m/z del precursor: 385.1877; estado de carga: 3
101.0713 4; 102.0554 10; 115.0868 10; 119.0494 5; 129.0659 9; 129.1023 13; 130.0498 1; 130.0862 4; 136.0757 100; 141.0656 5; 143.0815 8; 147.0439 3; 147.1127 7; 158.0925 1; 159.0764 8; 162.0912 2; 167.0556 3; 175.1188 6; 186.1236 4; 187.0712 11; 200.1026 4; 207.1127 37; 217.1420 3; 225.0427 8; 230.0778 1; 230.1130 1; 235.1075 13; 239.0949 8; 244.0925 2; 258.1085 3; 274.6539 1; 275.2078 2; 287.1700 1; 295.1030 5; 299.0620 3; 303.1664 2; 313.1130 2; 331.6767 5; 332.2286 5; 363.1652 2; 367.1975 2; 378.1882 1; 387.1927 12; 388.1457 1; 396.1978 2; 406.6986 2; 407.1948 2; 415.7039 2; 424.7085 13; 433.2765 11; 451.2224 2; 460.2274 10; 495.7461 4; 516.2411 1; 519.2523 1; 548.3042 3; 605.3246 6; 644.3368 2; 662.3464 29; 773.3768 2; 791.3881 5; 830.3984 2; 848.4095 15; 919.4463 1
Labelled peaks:
ion	m/z
y1 +K	147.1127
y2 +K	275.2078
y3 +G	332.2286
y4 +T	433.2765
y4²⁺	217.1420
y5 +D	548.3042
y5²⁺	274.6539
y6 +G	605.3246
y6²⁺	303.1664
y7 +G	662.3464
y7²⁺	331.6767
y8 +E	791.3881
y8²⁺	396.1978
y9 +G	848.4095
y9²⁺	424.7085
y10 +A	919.4463
y10²⁺	460.2274
y11²⁺ +A	495.7461
b2 +YA	235.1075
b4 +AG	363.1652
y1-H2O	129.1023
y1-NH3	130.0862
y7-H2O	644.3368
y8-H2O	773.3768
y8-H2O²⁺	387.1927
y9-H2O	830.3984
y9-H2O²⁺	415.7039
y10-H2O²⁺	451.2224
a2	207.1127
internal-AG-CO	101.0713
internal-AA-CO	115.0868
internal-AG	129.0659
internal-TG-H2O	141.0656
internal-AA	143.0815
internal-TG	159.0764
internal-GK	186.1236
internal-GE	187.0712
internal-AAG	200.1026
internal-GGD	230.0778
internal-GEG	244.0925
internal-AGE	258.1085
internal-TGK	287.1700
immonium E	102.0554
immonium Y	136.0757
Peptide matches:
1. YAAGEGGDTGKK	99%
Mods: none | Precursor error: +0.1 ppm | Intensity explained: 87% | Order not fixed by the main ion series: none

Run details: Taxonomy: Marchantia polymorpha. Recorded for this sample: run type: fraction series; material: thallus with rhizoids; pooled conditions: Tak-1, Tak-2, Mpfer-1, Mpmri-1; extract: strong cation exchange fractionation; fraction: SCX fraction 6. Proteins were cut into peptides with trypsin. MS/MS on Q Exactive Plus, fragmentation by HCD.